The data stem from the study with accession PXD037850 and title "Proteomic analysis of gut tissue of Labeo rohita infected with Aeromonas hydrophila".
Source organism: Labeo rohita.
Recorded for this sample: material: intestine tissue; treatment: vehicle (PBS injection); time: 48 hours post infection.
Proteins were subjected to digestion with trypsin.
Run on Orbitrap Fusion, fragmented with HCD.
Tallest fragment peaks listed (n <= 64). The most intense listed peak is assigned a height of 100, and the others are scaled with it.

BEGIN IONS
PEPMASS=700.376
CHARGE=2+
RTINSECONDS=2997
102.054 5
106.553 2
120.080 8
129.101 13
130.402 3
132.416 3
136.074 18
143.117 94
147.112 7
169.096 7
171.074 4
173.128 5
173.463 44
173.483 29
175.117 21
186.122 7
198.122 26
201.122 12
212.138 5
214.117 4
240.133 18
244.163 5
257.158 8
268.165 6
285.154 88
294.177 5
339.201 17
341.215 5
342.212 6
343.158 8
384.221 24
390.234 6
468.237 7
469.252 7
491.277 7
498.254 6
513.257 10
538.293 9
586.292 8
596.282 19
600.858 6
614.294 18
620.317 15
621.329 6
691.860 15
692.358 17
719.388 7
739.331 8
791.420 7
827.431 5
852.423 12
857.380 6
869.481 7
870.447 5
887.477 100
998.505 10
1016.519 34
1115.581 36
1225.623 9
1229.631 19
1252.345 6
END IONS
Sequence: [Carbamidomethyl]-LNVEPAVETSGVK, probability 80%
Ions assigned: Imm-E at 102.054; y1-H2O at 129.101; a1 at 143.117; y1 at 147.112; internal-PA at 169.096; internal-NV-CO at 186.122; internal-NV at 214.117; a2 at 257.158; internal-PAV at 268.165; b2 at 285.154; internal-NVE at 343.158; b3 at 384.221; y4 at 390.234; y5 at 491.277; internal-PAVET at 498.254; b4 at 513.257; y6 at 620.317; prec-NH3(2+) at 691.860; prec-NH3(2+) iso1 at 692.358; y7 at 719.388; y9-NH3 at 870.447; y9 at 887.477; y10-H2O at 998.505; y10 at 1016.519; y11 at 1115.581; y12 at 1229.631